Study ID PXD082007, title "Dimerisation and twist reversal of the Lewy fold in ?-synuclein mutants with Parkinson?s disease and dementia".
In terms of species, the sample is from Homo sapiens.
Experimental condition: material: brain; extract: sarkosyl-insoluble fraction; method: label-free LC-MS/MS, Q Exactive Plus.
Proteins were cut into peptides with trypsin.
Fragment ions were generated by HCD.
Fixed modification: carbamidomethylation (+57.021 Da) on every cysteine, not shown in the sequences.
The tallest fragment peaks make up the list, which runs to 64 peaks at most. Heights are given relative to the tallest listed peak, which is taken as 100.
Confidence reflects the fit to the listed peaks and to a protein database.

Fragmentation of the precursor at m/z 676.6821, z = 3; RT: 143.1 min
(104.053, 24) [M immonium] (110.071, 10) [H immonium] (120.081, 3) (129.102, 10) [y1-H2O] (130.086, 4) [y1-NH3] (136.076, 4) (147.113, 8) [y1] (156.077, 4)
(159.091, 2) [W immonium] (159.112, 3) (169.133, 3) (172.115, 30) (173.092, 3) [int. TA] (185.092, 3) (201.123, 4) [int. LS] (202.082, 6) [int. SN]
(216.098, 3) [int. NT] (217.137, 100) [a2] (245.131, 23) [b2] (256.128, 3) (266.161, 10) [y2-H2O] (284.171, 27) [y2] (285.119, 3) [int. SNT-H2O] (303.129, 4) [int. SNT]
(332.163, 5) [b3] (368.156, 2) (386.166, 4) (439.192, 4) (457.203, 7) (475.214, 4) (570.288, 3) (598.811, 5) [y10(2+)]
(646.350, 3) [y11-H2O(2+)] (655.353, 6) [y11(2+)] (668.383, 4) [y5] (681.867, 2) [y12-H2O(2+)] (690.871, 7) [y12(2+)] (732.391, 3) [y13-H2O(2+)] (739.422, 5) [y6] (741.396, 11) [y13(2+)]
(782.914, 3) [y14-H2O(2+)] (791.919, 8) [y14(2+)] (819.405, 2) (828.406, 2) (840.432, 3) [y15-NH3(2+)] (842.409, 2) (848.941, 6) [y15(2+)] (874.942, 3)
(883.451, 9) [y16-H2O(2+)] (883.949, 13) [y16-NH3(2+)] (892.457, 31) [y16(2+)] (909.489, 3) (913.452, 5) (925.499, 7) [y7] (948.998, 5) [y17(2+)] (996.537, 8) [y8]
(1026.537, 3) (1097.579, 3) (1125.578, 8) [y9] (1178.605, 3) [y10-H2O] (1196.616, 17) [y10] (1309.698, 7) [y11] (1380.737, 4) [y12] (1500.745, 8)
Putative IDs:
1) MLSNTTAIAEAWARLDHK - 99%
PTMs: none; Molecular formula: C88H142N26O27S; Theoretical neutral mass: 2027.0258 Da; Precursor mass error: -0.7 ppm; Measured neutral mass: 2027.024 Da; Peptide ends: one end was not made by the enzyme; Order taken from the database: R14-D16